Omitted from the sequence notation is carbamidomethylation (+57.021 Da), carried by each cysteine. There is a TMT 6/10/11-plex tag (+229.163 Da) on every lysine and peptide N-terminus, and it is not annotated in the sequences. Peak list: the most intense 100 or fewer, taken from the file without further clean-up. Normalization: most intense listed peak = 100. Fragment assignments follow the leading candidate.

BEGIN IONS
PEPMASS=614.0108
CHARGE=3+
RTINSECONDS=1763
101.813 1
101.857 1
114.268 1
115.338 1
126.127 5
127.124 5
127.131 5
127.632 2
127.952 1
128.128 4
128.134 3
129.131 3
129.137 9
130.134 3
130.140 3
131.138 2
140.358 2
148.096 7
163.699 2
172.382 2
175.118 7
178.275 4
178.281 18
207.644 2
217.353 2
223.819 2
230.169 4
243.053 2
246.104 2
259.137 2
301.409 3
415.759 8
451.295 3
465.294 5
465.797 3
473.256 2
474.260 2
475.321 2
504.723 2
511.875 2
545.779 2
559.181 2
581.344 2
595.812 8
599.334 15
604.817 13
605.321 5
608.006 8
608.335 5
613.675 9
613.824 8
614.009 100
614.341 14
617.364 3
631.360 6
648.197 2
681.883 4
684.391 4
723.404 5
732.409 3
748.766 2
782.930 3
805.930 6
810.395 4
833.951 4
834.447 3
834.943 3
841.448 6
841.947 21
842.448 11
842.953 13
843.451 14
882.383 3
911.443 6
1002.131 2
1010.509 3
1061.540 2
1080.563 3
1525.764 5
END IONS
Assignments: 614.009: p^3, 614.341: p^3 M+1, 129.137: reporter ion, 608.006: p-18^3, 415.759: b3^2, 175.118: y1, 911.443: y9, 631.360: b8^2, 127.131: reporter ion, 608.335: p-18^3 M+1, 723.404: b10-18^2, 127.124: reporter ion, 465.294: b4^2, 126.127: reporter ion, 810.395: y8, 230.169: whole tag, 684.391: y11^2, 681.883: b9^2, 128.128: reporter ion, 1010.509: y10, 782.930: b11^2, 128.134: reporter ion, 129.131: reporter ion, 130.134: reporter ion, 465.797: b4^2 M+1, 130.140: reporter ion, 732.409: b10^2, 473.256: b2, 259.137: y2-17, 131.138: reporter ion
Plausible peptides:
* NEKVTSGSTTTTR (99%)
Elemental formula: C70[13C]8H136N20[15N]2O28; Calculated monoisotopic mass: 1839.0104 Da; Bonds covered: 9 of 12; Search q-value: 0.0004; Neutral mass: 1839.011 Da; Specificity: one end was not made by the enzyme; Stretches of unproven order: N1-E2, S6-S8

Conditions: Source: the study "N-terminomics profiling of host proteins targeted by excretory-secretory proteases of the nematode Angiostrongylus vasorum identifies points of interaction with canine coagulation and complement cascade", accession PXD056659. Species in the dataset: Canis lupus familiaris and Angiostrongylus vasorum. Sample details: material: plasma (citrate); health: healthy; tmt channels: Angiostrongylus vasorum ESP-treated and PBS control, 5 dogs each; extract: post-polymer N-terminal peptides (TAILS). The protease used was trypsin. Peptides were fragmented with HCD and the spectra were recorded on Orbitrap Fusion Lumos.